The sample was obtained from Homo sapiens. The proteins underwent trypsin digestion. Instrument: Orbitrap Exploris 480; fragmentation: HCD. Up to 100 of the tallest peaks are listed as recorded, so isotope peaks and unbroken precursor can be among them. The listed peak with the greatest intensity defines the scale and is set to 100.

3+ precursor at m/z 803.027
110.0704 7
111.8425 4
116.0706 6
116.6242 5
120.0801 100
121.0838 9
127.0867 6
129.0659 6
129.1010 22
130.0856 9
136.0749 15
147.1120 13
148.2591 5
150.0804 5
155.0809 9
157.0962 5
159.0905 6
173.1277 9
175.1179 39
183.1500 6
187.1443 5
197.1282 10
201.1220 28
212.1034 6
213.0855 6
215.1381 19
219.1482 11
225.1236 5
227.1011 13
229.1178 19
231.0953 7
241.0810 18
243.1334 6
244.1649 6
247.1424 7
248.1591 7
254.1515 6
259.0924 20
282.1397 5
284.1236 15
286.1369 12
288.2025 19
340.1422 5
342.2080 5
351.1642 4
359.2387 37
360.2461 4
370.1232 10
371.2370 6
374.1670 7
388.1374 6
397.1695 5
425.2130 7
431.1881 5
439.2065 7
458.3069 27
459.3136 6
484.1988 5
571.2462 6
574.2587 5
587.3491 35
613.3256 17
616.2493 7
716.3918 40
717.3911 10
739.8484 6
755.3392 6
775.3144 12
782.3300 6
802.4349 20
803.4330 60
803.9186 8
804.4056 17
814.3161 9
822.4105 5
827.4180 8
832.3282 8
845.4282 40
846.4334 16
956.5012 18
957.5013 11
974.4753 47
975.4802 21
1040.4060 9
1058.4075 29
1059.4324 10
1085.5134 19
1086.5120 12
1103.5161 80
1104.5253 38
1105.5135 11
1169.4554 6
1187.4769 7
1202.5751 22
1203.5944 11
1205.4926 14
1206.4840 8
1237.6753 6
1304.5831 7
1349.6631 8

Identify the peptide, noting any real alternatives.
Q(deam)LGDSSGEGPEFVEEEEEVALR
Estimated confidence: 98%
Other candidates: n/a

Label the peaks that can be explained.
120.08 [imm(F)], 1103.52 [y9], 974.48 [y8], 845.43 [y7], 716.39 [y6], 175.12 [y1], 1104.53 [y9 13C], 359.24 [y3], 587.35 [y5], 201.12 [internal-VE-CO], 458.31 [y4], 1202.58 [y10], 975.48 [y8 13C], 259.09 [internal-EE], 288.20 [y2], 1085.51 [y9-H2O], 215.14 [a2], 229.12 [internal-VE], 241.08 [internal-EE-H2O], 846.43 [y7 13C], 284.12 [internal-EGP], 1205.49 [b12], 227.10 [internal-PE], 286.14 [internal-LGD], 1086.51 [y9-H2O 13C], 775.31 [b8], 219.15 [internal-FV-CO], 717.39 [y6 13C], 121.08 [imm(F) 13C], 1040.41 [b11-H2O], 814.32 [b9-H2O], 155.08 [internal-GP], 832.33 [b9], 827.42 [y7-H2O], 1349.66 [y11], 231.10 [internal-EE-CO], 1187.48 [b12-H2O], 247.14 [internal-FV], 374.17 [internal-PEF], 459.31 [y4 13C], 127.09 [internal-GP-CO], 739.85 [y12²⁺], 243.13 [b2], 397.17 [b4-H2O], 342.21 [y3-NH3], 225.12 [b2-H2O], 431.19 [internal-GPEF], 484.20 [b5-H2O], 282.14 [b3-H2O]

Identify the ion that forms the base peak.
The m/z 120.0801 peak is imm(F), meaning the immonium ion of phenylalanine.